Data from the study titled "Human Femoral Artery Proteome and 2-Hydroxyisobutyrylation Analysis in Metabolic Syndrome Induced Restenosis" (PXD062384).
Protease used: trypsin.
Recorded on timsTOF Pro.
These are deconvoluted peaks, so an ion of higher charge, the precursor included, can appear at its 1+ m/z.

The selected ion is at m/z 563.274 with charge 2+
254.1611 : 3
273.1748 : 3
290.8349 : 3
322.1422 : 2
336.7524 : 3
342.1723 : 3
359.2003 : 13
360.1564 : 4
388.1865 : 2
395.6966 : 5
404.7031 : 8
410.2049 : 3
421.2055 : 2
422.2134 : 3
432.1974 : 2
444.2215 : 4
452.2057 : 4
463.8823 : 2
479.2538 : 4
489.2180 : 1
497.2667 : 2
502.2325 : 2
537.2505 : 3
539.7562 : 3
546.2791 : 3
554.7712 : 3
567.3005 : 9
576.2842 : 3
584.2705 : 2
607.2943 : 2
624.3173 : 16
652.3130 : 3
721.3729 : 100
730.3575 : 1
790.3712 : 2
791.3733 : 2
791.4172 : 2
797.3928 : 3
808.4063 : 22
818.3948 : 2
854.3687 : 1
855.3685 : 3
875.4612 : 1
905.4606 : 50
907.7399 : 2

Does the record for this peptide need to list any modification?
None.

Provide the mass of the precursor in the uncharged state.
(m/z − 1.00728) × 2 = 1124.533 Da.

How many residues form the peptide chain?
Length: 11 residues.

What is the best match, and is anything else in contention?
GYPSPGAHSPR - very high, 99%

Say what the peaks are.
359.20 → y3 +SPR
567.30 → y5 +AH
624.32 → y6 +G
721.37 → y7 +P
808.41 → y8 +S
404.70 → y8²⁺
905.46 → y9 +P
502.23 → b5
854.37 → b9
254.16 → y2-H2O
342.17 → y3-NH3
607.29 → y6-NH3
791.37 → y8-NH3
395.70 → y8-H2O²⁺
444.22 → y9-H2O²⁺
554.77 → prec-NH3²⁺
410.20 → int PSPGA